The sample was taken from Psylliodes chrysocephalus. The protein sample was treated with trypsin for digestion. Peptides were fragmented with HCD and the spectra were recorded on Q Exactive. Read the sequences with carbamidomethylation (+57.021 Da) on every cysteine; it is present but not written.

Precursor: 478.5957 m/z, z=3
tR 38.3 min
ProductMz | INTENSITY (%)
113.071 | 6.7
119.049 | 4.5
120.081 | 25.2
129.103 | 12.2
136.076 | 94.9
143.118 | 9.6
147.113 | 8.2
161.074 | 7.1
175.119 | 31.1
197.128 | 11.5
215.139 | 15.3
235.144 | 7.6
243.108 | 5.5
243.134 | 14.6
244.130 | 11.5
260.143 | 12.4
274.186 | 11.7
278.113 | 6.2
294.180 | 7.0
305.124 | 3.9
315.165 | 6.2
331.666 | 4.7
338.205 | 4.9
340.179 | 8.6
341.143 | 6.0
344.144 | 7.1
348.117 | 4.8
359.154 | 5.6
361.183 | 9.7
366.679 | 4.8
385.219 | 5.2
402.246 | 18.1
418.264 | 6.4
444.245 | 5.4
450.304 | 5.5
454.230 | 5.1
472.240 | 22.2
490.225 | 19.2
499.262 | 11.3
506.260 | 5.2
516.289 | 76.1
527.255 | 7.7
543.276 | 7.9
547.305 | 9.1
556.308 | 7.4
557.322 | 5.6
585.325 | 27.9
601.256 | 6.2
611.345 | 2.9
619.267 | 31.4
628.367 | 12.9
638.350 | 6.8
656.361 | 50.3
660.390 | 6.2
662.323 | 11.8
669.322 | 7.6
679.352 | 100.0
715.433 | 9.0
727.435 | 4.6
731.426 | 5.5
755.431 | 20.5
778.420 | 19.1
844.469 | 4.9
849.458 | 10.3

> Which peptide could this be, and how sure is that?
KDDLLAVYNQVR
Posterior probability: 99%

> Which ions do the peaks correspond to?
679.352 is y5, 136.076 is imm Y, 516.289 is y4, 656.361 is b6, 175.119 is y1, 585.325 is b5, 472.240 is b4, 755.431 is b7, 778.420 is y6, 402.246 is y3, 628.367 is a6, 662.323 is y5-17, 274.186 is y2, 244.130 is b2, 499.262 is y4-17, 849.458 is y7, 340.179 is y5^2, 344.144 is internal DDL, 638.350 is b6-18, 278.113 is internal YN, 341.143 is b3-18, 359.154 is b3, 243.108 is internal NQ, 444.245 is a4, 385.219 is y3-17, 454.230 is b4-18, 331.666 is y5-17^2, 727.435 is a7

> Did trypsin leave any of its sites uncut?
The chain stayed uncut after K1, which makes 1.

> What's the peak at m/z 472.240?
For m/z 472.240, the assignment is b4: the first 4 residues (KDDL), charge 1+.